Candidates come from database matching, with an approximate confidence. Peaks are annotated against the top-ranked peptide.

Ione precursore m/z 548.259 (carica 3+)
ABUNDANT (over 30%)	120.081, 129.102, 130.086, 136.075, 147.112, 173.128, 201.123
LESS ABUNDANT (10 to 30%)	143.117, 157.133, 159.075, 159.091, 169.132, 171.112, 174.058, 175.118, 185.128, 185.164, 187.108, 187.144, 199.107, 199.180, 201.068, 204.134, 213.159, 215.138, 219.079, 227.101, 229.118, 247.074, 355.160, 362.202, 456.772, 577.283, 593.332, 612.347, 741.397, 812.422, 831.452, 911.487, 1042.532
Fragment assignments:
| m/z | ion |
|---|---|
| 129.10 | y1-H2O |
| 147.11 | y1 |
| 130.09 | y1-NH3 |
| 812.42 | y8 |
| 355.16 | int PEQ |
| 187.11 | y2-NH3 |
| 1042.53 | y10 |
| 362.20 | y4 |
| 577.28 | y11-NH3²⁺ |
| 247.07 | b2 |
| 911.49 | y9 |
| 612.35 | y6 |
| 204.13 | y2 |
| 219.08 | a2 |
Suggested sequence: MDPEQMVAEHIASGK - 99%
Mods: none | Explained intensity: 37% | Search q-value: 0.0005 | Observed mass: 1641.755 Da | Order taken from the database: M1-D2, P3-Q5, A8-E9, H10-I11, A12-S13

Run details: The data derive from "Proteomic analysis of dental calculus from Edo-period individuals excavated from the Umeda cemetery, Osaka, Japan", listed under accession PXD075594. Sample details: organism: Homo sapiens; material: dental calculus (archaeological). Peptides were generated by digestion with trypsin. Spectra from Q Exactive Plus, fragmentation method HCD.